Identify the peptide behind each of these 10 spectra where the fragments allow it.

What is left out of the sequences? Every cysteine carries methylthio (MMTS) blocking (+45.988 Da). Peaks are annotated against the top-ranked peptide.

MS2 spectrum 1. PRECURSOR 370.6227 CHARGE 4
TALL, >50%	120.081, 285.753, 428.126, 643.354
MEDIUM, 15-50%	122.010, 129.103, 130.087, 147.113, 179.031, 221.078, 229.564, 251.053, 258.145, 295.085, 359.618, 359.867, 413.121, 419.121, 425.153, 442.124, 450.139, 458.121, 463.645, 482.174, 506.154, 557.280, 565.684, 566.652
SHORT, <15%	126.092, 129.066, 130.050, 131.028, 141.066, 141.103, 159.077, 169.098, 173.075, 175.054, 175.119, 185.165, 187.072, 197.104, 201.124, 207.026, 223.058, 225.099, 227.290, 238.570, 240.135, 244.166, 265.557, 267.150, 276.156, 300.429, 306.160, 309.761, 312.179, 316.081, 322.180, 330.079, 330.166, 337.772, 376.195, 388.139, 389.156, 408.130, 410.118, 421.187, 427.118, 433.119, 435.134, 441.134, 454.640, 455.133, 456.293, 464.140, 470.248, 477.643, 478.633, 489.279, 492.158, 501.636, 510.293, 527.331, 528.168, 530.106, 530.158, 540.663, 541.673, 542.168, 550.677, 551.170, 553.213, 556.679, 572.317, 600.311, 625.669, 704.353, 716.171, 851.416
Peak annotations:
147.113 y1
276.156 y2
425.153 y3
482.174 y4
553.213 y5
389.156 y7(2+)
565.684 y10(2+)
251.053 b2
464.140 b8(2+)
528.168 b10(2+)
129.103 y1-H2O
130.087 y1-NH3
258.145 y2-H2O
408.130 y3-NH3
463.645 y8-H2O(2+)
556.679 y10-H2O(2+)
455.133 b8-H2O(2+)
223.058 a2
Candidates: {"TCVADESHAGCEK with a calcium ion in place of two protons (+37.947 Da) (unlocalised)": "90%"}
Species: Bos taurus

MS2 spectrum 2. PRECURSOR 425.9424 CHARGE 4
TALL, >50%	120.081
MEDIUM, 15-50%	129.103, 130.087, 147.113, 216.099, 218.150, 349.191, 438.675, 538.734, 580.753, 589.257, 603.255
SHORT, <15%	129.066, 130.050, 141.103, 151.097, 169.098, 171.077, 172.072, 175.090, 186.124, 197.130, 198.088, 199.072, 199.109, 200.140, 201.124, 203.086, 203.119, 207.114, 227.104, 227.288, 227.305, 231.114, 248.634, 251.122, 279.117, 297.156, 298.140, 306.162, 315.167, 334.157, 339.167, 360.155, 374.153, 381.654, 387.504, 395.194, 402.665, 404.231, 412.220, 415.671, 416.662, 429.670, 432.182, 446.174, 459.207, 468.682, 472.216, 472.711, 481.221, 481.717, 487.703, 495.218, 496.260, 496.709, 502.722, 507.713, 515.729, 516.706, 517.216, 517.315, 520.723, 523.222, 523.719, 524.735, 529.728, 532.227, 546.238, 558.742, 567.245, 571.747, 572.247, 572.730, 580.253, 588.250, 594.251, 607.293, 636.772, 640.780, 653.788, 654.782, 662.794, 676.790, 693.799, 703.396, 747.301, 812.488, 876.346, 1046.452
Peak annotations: nothing assigned
Candidates: unidentified

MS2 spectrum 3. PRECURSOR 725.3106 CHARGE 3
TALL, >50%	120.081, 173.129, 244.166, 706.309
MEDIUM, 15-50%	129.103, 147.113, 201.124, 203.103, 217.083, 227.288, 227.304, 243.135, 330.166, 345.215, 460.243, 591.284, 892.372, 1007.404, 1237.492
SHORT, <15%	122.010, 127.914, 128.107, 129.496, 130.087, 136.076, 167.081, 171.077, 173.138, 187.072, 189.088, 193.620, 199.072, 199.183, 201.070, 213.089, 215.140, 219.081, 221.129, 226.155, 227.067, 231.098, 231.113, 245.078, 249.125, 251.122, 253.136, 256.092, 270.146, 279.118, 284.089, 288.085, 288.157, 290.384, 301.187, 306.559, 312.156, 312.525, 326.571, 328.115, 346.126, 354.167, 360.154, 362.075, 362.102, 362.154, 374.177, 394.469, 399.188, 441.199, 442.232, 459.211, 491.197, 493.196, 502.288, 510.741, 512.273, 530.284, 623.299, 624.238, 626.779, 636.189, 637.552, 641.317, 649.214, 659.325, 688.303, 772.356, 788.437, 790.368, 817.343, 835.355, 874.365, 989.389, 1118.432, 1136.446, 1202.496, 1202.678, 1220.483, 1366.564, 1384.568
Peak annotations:
147.113 y1
244.166 y2
345.215 y3
460.243 y4
591.284 y5
706.309 y6
835.355 y7
892.372 y8
1007.404 y9
1136.446 y10
1237.492 y11
1384.568 y12
201.124 b2
288.157 b3
530.284 b5
659.325 b6
790.368 b7
129.103 y1-H2O
130.087 y1-NH3
226.155 y2-H2O
442.232 y4-H2O
688.303 y6-H2O
817.343 y7-H2O
874.365 y8-H2O
989.389 y9-H2O
1118.432 y10-H2O
1366.564 y12-H2O
270.146 b3-H2O
399.188 b4-H2O
512.273 b5-H2O
641.317 b6-H2O
772.356 b7-H2O
173.129 a2
502.288 a5
187.072 internal GE
189.088 internal SE-CO
199.072 internal SE-H2O
203.103 internal TE-CO
213.089 internal TE-H2O
215.140 internal EL-CO
217.083 internal SE
221.129 internal FT-CO
227.067 internal ED-H2O
231.098 internal TE
231.113 internal FT-H2O
243.135 internal EL
245.078 internal ED
249.125 internal FT
251.122 internal MF-CO
279.118 internal MF
312.156 internal LSE-H2O
328.115 internal TED-H2O
330.166 internal LSE
346.126 internal TED
362.102 internal N(+0.98)MD
374.177 internal LEM
459.211 internal SELE
493.196 internal FTED
120.081 imm F
Candidates: {"SLSELEMFTEDGEN(+0.98)MDTPK": "99%"}
Formula: C90H140N20O38S2; Calculated mass: 2172.9079 Da; Error: +1.0 ppm

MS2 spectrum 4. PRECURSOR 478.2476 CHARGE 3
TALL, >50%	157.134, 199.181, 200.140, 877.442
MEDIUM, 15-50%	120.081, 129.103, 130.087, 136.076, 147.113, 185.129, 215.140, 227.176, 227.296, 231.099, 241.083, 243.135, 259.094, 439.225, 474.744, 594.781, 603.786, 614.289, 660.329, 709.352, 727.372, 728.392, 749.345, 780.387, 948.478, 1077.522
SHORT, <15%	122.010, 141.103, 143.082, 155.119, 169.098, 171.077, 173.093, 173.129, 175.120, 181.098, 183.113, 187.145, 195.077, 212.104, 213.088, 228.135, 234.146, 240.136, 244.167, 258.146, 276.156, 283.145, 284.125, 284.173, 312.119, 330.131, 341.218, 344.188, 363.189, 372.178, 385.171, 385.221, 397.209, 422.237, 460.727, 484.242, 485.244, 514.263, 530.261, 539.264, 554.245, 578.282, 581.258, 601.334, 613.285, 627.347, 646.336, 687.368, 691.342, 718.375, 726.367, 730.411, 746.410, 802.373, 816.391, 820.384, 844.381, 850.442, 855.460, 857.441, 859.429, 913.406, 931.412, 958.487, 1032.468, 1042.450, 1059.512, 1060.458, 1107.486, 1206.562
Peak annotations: nothing assigned
Candidates: no peptide assigned

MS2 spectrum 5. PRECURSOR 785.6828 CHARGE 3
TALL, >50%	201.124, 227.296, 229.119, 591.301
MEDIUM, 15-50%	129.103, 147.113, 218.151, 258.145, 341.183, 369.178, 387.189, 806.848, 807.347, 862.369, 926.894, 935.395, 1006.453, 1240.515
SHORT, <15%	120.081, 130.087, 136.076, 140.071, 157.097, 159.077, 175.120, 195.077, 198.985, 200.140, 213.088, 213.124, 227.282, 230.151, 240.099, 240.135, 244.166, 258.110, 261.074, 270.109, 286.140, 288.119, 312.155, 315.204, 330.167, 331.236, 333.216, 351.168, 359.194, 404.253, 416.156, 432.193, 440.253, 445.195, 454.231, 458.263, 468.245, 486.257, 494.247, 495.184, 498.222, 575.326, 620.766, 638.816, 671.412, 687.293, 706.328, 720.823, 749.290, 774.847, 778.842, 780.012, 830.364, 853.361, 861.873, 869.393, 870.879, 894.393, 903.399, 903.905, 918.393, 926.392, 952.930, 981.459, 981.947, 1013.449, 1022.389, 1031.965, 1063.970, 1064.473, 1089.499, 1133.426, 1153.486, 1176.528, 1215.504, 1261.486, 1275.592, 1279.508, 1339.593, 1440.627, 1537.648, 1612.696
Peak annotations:
147.113 y1
218.151 y2
331.236 y3
869.393 y7
1006.453 y8
1153.486 y9
1240.515 y10
620.766 y10(2+)
1339.593 y11
1440.627 y12
720.823 y12(2+)
1612.696 y14
806.848 y14(2+)
870.879 y15(2+)
935.395 y16(2+)
1013.449 y18(2+)
1063.970 y19(2+)
229.119 b2
330.167 b3
387.189 b4
486.257 b5
129.103 y1-H2O
130.087 y1-NH3
200.140 y2-H2O
1089.499 y9-CH4SO
1176.528 y10-CH4SO
1275.592 y11-CH4SO
1537.648 y13-H2O
774.847 y14-CH4SO(2+)
861.873 y15-H2O(2+)
862.369 y15-NH3(2+)
903.399 y16-CH4SO(2+)
926.392 y16-H2O(2+)
926.894 y16-NH3(2+)
1031.965 y19-CH4SO(2+)
312.155 b3-H2O
369.178 b4-H2O
468.245 b5-H2O
201.124 a2
359.194 a4
458.263 a5
780.012 precursor-NH3(3+)
157.097 internal GV
159.077 internal TG
213.088 internal DP
240.099 internal EQ-H2O
240.135 internal TGV-H2O
258.110 internal EQ
258.145 internal TGV
270.109 internal ETG-H2O
286.140 internal GVE
288.119 internal ETG
416.156 internal HYD
136.076 imm Y
807.347 y14(2+)+i
903.905 y16-CH4SO(2+)+i
1064.473 y19(2+)+i
Candidates: {"VETGVEQGDTVSM(+15.99)HYDPM(+31.99)IAK": "80%", "none of these": "20%"}

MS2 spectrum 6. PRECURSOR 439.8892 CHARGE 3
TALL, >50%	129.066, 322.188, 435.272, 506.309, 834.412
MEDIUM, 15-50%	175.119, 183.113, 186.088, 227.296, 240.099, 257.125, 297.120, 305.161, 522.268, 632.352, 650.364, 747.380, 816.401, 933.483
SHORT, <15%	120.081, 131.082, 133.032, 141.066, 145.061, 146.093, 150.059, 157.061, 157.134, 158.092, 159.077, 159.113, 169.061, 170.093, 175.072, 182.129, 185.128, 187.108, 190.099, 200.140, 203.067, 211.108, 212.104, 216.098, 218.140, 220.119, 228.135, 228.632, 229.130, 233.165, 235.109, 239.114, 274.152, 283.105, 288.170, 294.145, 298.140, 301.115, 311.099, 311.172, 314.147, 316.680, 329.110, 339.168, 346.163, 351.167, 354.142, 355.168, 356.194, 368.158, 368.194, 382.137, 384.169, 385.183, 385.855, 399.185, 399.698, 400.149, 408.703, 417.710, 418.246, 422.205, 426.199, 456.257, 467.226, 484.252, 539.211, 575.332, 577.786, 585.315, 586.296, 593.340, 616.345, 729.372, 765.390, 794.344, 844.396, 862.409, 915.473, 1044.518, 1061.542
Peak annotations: nothing assigned
Candidates: unidentified

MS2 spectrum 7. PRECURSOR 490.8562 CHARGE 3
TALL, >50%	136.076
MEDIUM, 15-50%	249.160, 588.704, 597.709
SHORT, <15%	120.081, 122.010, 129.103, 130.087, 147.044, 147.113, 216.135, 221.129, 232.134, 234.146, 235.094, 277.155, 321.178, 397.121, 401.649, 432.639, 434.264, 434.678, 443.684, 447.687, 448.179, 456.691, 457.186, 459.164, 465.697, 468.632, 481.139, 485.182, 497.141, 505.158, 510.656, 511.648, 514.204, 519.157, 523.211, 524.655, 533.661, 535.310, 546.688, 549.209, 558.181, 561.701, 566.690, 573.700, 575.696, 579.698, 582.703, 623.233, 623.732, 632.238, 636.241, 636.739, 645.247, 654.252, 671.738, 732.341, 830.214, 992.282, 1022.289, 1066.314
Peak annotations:
147.113 y1
234.146 y2
321.178 y3
434.264 y4
535.310 y5
523.211 y9(2+)
597.709 y10(2+)
654.252 y11(2+)
277.155 b2
129.103 y1-H2O
130.087 y1-NH3
216.135 y2-H2O
514.204 y9-H2O(2+)
588.704 y10-H2O(2+)
645.247 y11-H2O(2+)
249.160 a2
485.182 precursor-NH3(3+)
136.076 imm Y
Candidates: {"YICDNQDTISSK + a calcium ion in place of two protons (+37.947 Da) (site open)": "90%"}
Species: Bos taurus

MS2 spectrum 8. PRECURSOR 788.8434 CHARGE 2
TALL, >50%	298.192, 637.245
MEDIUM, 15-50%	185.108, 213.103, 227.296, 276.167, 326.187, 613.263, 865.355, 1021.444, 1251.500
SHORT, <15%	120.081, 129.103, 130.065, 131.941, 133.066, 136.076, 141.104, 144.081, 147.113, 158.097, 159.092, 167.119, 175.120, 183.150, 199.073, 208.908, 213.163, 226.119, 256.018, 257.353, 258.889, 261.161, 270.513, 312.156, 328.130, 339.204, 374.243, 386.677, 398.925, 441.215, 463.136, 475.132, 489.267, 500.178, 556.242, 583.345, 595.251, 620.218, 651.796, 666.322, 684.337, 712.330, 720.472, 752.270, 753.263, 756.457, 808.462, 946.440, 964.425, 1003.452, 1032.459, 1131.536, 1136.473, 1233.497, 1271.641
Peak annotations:
175.120 y1
276.167 y2
637.245 y5
752.270 y6
865.355 y7
964.425 y8
1021.444 y9
1136.473 y10
1251.500 y11
326.187 b2
441.215 b3
556.242 b4
613.263 b5
712.330 b6
620.218 y5-NH3
1233.497 y11-H2O
595.251 b5-H2O
298.192 a2
684.337 a6
463.136 internal PCDT
159.092 imm W
Candidates: {"(+26.02)-LWDDGVIDPCDTR": "85%", "none of these": "15%"}
Calculated mass: 1575.6698 Da; Error: +1.6 ppm

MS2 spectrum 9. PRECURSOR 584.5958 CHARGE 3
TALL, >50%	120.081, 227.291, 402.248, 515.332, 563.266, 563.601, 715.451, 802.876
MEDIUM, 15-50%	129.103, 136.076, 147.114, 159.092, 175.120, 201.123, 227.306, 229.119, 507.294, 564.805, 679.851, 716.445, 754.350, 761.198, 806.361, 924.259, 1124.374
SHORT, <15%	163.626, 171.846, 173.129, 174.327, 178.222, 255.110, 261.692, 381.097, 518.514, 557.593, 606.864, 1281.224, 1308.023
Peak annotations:
175.120 y1
402.248 y3
515.332 y4
715.451 y6
564.805 y9(2+)
679.851 y11(2+)
754.350 y12(2+)
802.876 y13(2+)
761.198 b6
924.259 b7
1124.374 b9
563.266 precursor-CH4SO(3+)
173.129 internal LS-CO
201.123 internal LS
136.076 imm Y
563.601 precursor-CH4SO(3+)+i
Candidates: {"M(+15.99)PCTEDYLSLILNR + a sodium ion in place of a proton (+21.982 Da) (site open)": "90%"}
Species: Bos taurus

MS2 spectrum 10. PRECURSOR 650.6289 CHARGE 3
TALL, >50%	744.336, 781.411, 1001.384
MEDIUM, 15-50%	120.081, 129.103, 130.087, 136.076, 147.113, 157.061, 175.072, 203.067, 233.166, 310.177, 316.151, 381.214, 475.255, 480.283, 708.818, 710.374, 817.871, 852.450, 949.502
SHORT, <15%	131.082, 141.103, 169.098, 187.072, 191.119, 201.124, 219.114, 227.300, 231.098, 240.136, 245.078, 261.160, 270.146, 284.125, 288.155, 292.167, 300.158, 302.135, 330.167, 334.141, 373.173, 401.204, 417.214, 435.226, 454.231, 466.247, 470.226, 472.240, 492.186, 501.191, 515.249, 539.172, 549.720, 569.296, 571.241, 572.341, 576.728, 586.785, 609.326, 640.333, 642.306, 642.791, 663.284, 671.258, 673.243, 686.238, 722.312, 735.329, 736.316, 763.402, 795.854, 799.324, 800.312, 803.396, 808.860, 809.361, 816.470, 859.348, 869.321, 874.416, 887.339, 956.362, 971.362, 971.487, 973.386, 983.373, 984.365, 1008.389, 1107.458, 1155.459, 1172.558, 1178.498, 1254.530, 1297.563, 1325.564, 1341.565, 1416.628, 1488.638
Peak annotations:
147.113 y1
310.177 y2
381.214 y3
480.283 y4
609.326 y5
710.374 y6
781.411 y7
852.450 y8
949.502 y9
475.255 y9(2+)
1416.628 y13
708.818 y13(2+)
744.336 y14(2+)
817.871 y15(2+)
874.416 y16(2+)
203.067 b2
316.151 b3
800.312 b7
887.339 b8
1001.384 b9
1341.565 b13
129.103 y1-H2O
130.087 y1-NH3
292.167 y2-H2O
763.402 y7-H2O
466.247 y9-H2O(2+)
642.306 y12-H2O(2+)
642.791 y12-NH3(2+)
735.329 y14-H2O(2+)
808.860 y15-H2O(2+)
809.361 y15-NH3(2+)
983.373 b9-H2O
984.365 b9-NH3
175.072 a2
288.155 a3
859.348 a8
973.386 a9
141.103 internal PA-CO
169.098 internal PA
187.072 internal AD
191.119 internal FA-CO
219.114 internal FA
231.098 internal TE
233.166 internal LF-CO
240.136 internal PAA
261.160 internal LF
284.125 internal ATE-H2O
300.158 internal EVA
302.135 internal ATE
330.167 internal TEV
334.141 internal FAD
373.173 internal AATE
401.204 internal ATEV
470.226 internal PAATE
569.296 internal PAATEV
120.081 imm F
136.076 imm Y
Candidates: {"SDLFADESNPAATEVAYK, carrying a sodium ion in place of a proton (+21.982 Da) at an undetermined site": "90%"}

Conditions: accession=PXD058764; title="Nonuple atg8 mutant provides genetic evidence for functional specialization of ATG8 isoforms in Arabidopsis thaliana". The sample is from Arabidopsis thaliana. Sample conditions: strain: Col-0; material: seedlings, 7-day-old; extract: streptavidin pull-down of biotinylated proteins, on-bead trypsin digest. For digestion, trypsin was used. Run on Orbitrap Exploris 480, fragmented with HCD.